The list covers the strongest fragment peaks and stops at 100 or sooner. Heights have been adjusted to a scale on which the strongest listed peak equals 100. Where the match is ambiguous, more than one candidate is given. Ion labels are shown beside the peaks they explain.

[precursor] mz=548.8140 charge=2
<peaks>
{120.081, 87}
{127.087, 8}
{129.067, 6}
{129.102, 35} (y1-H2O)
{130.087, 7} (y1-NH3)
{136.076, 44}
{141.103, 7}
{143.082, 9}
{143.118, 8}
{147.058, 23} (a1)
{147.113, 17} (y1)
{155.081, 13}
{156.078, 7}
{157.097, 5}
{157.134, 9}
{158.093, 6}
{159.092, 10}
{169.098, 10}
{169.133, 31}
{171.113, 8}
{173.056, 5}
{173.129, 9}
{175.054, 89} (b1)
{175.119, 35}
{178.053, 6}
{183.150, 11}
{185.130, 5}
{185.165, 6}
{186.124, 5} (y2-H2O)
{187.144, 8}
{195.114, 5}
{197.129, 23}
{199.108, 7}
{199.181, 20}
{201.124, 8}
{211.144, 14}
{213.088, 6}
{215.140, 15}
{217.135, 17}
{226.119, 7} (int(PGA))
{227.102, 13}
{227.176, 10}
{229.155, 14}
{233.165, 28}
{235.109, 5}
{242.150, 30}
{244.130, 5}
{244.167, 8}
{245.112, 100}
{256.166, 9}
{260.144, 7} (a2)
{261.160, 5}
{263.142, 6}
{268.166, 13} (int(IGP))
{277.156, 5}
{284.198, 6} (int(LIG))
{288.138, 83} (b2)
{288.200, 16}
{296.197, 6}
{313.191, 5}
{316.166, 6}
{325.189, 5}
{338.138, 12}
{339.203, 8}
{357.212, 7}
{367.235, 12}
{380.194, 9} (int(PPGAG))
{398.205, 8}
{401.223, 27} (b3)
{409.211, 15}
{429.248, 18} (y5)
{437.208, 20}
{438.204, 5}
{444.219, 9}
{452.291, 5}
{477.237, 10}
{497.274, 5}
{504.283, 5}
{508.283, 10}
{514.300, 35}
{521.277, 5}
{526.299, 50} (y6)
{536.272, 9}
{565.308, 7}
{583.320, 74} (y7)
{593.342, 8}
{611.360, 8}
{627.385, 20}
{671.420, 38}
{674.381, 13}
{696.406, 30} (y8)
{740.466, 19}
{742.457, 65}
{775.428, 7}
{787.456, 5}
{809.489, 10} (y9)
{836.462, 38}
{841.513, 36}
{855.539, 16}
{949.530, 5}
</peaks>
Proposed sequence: [+43.0058]-MILIGPPGAGK
Match probability: 90%
Elemental formula: C49H85N13O13S; Cleavages seen: 7 of 10; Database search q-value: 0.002; Neutral mass: 1095.613 Da; Order not shown by the fragments: P7-G10

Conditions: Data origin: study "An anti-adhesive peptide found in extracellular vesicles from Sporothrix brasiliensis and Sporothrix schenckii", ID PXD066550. This one is from Sporothrix sp. Digestion protease: trypsin. Note that the data were acquired on Orbitrap Exploris 480 with HCD fragmentation.